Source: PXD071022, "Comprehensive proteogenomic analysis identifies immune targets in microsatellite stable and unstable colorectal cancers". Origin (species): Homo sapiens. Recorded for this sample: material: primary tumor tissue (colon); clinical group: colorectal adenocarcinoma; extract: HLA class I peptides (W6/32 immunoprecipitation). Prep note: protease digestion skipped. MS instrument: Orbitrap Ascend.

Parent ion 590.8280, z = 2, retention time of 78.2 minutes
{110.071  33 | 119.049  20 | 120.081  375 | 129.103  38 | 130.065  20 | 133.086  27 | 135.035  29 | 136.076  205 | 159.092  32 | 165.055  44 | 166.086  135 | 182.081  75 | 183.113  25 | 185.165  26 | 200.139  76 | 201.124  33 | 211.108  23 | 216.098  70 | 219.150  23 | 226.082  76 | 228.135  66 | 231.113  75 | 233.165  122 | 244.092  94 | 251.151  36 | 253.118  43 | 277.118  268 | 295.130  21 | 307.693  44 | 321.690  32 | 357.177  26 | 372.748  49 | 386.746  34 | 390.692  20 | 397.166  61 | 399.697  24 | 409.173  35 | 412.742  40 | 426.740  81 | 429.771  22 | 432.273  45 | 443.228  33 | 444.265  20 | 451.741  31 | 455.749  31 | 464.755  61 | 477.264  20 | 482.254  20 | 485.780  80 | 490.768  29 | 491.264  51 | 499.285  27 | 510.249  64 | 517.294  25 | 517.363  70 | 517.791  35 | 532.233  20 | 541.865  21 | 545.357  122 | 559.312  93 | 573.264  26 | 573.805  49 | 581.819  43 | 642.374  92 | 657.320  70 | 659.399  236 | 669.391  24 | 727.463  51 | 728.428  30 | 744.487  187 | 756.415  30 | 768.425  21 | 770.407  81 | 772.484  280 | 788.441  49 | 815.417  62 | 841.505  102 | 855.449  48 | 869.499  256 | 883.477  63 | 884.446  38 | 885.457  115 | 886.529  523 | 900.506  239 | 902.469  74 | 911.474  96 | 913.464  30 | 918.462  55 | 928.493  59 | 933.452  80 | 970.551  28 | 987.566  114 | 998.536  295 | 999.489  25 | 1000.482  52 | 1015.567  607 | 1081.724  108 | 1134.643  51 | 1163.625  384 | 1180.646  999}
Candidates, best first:
1) RKFINLNEF 0.99
Molecular formula: C55H85N15O14
Precursor mass error: +1.2 ppm
Explained intensity: 51%
Neutral mass: 1179.641 Da
Assigned peaks:
120.08	imm. F
166.09	y1
277.12	y2-H2O
295.13	y2
321.69	b5-NH3^2
357.18	int(LNE)
386.75	b6^2
409.17	y3
432.27	b3
499.29	b8-H2O^2
517.36	a4
545.36	b4
581.82	prec-H2O^2
642.37	b5-NH3
659.40	b5
744.49	a6
772.48	b6
869.50	b7-NH3
886.53	b7
998.54	b8-NH3
1015.57	b8
1180.65	prec